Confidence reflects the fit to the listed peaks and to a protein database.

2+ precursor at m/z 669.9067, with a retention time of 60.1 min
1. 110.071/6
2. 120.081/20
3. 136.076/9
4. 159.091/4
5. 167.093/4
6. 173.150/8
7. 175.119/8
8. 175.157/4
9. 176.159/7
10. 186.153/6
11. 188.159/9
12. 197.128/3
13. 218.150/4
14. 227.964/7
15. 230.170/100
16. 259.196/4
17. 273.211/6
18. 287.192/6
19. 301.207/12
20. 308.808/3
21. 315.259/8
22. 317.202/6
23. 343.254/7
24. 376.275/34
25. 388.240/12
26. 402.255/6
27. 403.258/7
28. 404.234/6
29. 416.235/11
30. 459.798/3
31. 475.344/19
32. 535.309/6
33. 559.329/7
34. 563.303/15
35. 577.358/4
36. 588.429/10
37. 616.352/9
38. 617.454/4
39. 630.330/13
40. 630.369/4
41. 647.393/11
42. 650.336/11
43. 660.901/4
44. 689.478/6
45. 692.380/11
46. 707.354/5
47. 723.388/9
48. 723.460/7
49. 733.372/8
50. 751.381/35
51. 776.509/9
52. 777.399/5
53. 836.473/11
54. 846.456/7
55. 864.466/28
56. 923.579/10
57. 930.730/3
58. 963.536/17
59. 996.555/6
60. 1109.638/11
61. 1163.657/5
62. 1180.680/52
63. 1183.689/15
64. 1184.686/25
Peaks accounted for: 120.081 = imm F, 230.170 = intact tag, 259.196 = a1, 287.192 = b1, 376.275 = y1, 388.240 = a2, 416.235 = b2, 475.344 = y2, 535.309 = a3, 563.303 = b3, 588.429 = y3, 650.336 = b4, 660.901 = p-H2O++, 689.478 = y4, 723.388 = a5, 733.372 = b5-H2O, 751.381 = b5, 776.509 = y5, 836.473 = a6, 846.456 = b6-H2O, 864.466 = b6, 923.579 = y6, 963.536 = b7
Leading candidate: [+229.1629]-GEFSTIVK[+229.1629] - 0.99
Calculated monoisotopic mass: 1337.7960 Da; Cleavages seen: 7 of 7; From protein: Protein Obscurin (Obsc, A8DYP0); Residues: 3906-3913; Observed mass: 1337.799 Da

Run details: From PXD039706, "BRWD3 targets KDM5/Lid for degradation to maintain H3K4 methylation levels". The sample originates from Drosophila melanogaster. The sample: material: embryos; time: 18-24 h after egg laying; extract: anti-HA immunoprecipitation; mixed conditions: BRWD3-HA IP and Oregon-R control IP, 3 replicates each. The proteins underwent trypsin digestion. The instrument in this experiment was Orbitrap Fusion; ions were fragmented by HCD.